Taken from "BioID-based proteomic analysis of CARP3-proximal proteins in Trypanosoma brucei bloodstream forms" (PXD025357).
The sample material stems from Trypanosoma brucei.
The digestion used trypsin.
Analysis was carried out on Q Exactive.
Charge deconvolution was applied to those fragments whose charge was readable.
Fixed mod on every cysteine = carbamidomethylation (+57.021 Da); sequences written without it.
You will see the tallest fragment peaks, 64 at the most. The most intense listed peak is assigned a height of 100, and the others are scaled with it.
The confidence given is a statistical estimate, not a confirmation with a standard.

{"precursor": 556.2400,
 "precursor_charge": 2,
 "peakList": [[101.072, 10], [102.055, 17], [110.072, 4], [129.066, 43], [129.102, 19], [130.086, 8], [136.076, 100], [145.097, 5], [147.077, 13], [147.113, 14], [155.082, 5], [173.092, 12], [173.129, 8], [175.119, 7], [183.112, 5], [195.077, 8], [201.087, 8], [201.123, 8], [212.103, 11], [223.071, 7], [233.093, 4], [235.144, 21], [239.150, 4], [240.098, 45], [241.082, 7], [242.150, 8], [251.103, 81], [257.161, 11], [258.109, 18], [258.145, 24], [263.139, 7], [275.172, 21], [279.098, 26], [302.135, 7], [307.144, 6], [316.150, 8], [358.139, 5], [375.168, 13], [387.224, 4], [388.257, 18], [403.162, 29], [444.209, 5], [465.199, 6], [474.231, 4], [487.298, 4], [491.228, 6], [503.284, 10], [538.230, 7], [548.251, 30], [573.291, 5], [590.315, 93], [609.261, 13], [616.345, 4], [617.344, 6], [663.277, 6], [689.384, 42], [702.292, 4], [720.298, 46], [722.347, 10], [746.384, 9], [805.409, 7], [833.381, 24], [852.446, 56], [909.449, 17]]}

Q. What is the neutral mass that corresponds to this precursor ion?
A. From (m/z − 1.00728) × 2 we get 1110.465 Da.

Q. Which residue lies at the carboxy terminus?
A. K (lysine).

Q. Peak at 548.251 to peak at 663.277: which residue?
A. Observed difference: 115.026. Matching residue: aspartate (D). Residue mass: 115.027.

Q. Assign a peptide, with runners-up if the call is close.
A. DYLGDGPSCK
Est. probability: 99%

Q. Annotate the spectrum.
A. immonium Y (136.076), a2 (251.103), y7 (720.298), y5 (548.251), b2 (279.098), y8 (833.381), y1-H2O (129.102), y1 (147.113), y1-NH3 (130.086), y4 (491.228), y6 (663.277), y2 (307.144), y7-H2O (702.292)